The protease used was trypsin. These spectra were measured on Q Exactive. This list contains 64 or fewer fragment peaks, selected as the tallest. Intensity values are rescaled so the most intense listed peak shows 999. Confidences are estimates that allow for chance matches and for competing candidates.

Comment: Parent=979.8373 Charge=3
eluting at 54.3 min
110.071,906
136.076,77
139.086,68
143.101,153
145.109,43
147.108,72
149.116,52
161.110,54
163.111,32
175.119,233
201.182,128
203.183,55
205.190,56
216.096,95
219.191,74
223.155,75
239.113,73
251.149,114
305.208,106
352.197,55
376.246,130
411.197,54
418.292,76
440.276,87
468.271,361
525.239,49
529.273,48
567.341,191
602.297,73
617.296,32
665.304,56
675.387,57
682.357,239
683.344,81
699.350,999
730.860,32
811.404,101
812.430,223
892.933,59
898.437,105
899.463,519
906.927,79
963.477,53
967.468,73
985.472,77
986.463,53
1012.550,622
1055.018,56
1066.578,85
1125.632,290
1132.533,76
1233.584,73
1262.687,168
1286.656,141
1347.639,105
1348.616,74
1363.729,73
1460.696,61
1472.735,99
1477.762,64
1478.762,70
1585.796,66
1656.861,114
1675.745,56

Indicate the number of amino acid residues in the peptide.
25 residues long.

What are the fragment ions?
y1 +R 175.119
y7 602.297
y8 +P 699.350
y9 +L 812.430
y10 +S 899.463
y11 +L 1012.550
y12 +L 1125.632
y13 +H 1262.687
y14 +T 1363.729
y15 +N 1477.762
b1 +[iTRAQ8plex]-Y 468.271
b2 +V 567.341
b3 +D 682.357
b4 +E 811.404
b5 +S 898.437
b6 +S 985.472
b7 +F 1132.533
b8 +T 1233.584
b9 +N 1347.639
b10 +L 1460.696
b13²⁺ +NTH 906.927
b14²⁺ +L 963.477
b6-H2O 967.468
b16-NH3²⁺ 1055.018
a1 440.276
int(TN) 216.096
int(HL-CO) 223.155
int(TH) 239.113
int(HL) 251.149
int(THL) 352.197
int(PGGAGA) 411.197
imm. H 110.071
imm. Y 136.076
tag ion 305.208
y15 iso1 1478.762

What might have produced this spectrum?
[iTRAQ8plex]-YVDESSFTNLNTHLLSLPGGAGANR
Confidence in the match: 99%

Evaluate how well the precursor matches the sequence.
By calculation the m/z is 979.8384, which means an error of -1.2 ppm.

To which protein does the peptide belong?
Glucose-6-phosphate 1-dehydrogenase (G6PD, A0A140ZY63), residues 121 to 145.